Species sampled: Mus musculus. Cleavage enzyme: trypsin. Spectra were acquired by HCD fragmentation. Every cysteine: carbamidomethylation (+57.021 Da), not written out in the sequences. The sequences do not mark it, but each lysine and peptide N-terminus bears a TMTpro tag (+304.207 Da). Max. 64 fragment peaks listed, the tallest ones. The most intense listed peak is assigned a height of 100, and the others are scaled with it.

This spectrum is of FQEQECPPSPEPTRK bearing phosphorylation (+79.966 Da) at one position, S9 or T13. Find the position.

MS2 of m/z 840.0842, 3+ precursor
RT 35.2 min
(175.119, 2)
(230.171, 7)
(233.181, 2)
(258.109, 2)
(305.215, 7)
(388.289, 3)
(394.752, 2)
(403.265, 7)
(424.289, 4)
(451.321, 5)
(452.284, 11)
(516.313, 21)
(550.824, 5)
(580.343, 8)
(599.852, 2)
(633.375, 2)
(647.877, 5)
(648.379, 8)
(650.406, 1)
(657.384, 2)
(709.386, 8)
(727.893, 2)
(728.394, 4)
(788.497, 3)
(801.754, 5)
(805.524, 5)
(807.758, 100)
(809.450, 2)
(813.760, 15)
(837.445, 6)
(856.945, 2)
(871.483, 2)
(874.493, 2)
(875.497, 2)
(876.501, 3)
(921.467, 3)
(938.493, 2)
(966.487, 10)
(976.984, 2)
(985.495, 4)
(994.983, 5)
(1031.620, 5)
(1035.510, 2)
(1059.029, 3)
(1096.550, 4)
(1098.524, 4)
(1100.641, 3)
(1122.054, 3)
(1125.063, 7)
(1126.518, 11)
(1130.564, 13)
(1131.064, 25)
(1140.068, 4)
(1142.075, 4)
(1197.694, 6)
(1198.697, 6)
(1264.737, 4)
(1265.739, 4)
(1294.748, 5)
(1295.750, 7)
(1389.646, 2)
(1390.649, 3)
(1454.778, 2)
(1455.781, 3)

Placement on S9 fits y4++ at 403.265, y6++ at 516.313 and y4 at 805.524; placement on T13 does not. The peptide is FQEQECPPS[Phospho]PEPTRK; the site is S9.

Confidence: 99%
Peak labels: 451.321 is y1 +K | 805.524 is y4 +PTR | 403.265 is y4++ | 1031.620 is y6 +PE | 516.313 is y6++ | 452.284 is b1 +F | 580.343 is b2 +Q | 709.386 is b3 +E | 837.445 is b4 +Q | 966.487 is b5 +E | 1126.518 is b6 +C | 788.497 is y4-NH3 | 394.752 is y4-NH3++ | 1100.641 is y7-H3PO4 | 550.824 is y7-H3PO4++ | 1197.694 is y8-H3PO4 | 1294.748 is y9-H3PO4 | 647.877 is y9-H3PO4++ | 1454.778 is y10-H3PO4 | 727.893 is y10-H3PO4++ | 1389.646 is b9-H3PO4 | 424.289 is a1 | 809.450 is a4 | 938.493 is a5 | 1098.524 is a6 | 305.215 is cleaved tag | 648.379 is y9-H3PO4++ isotope | 1198.697 is y8-H3PO4 isotope | 1295.750 is y9-H3PO4 isotope | 1390.649 is b9-H3PO4 isotope | 1455.781 is y10-H3PO4 isotope